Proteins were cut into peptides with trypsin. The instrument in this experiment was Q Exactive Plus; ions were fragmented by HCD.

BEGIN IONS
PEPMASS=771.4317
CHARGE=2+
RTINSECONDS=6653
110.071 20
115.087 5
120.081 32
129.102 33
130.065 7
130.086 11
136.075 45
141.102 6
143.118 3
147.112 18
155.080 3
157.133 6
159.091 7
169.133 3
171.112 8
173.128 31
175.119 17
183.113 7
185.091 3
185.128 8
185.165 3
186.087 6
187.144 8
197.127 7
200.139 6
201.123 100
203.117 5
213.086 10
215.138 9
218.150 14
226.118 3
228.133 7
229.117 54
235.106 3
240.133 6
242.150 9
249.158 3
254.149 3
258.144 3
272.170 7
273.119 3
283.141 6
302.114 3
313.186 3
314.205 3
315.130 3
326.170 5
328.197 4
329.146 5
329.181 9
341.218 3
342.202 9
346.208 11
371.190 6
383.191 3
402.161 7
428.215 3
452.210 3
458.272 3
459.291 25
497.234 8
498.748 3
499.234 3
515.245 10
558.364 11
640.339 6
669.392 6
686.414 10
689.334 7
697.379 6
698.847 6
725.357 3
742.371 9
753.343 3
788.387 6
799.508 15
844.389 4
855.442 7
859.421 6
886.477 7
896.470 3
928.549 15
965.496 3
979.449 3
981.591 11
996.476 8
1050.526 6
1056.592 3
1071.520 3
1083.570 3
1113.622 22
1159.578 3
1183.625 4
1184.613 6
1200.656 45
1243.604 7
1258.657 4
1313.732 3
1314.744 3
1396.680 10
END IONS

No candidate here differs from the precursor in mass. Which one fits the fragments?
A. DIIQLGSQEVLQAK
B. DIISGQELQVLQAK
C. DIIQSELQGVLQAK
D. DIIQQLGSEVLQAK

Answer: B
Matched b and y ions stand at 11 for A, 15 for B, 10 for C and 11 for D.

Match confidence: 0.99
Peak annotations: 129.10 = y(1)-H2O | 130.09 = y(1)-NH3 | 147.11 = y(1) | 186.09 = int. GQ | 200.14 = y(2)-H2O | 201.12 = a(2) | 218.15 = y(2) | 228.13 = int. QV | 229.12 = b(2) | 240.13 = int. ISG-H2O | 242.15 = int. LQ | 258.14 = int. ISG | 273.12 = int. SGQ | 313.19 = int. LQA | 314.21 = a(3) | 315.13 = int. GQE | 328.20 = y(3)-H2O | 329.18 = y(3)-NH3 | 341.22 = int. LQV | 342.20 = b(3) | 346.21 = y(3) | 371.19 = int. QEL | 402.16 = int. SGQE | 428.22 = int. GQEL | 459.29 = y(4) | 558.36 = y(5) | 669.39 = y(6)-NH3 | 686.41 = y(6) | 725.36 = b(7)-H2O | 799.51 = y(7) | 928.55 = y(8) | 1056.59 = y(9) | 1083.57 = b(10) | 1113.62 = y(10) | 1183.63 = y(11)-NH3 | 1200.66 = y(11) | 1313.73 = y(12) | 1314.74 = y(12) iso1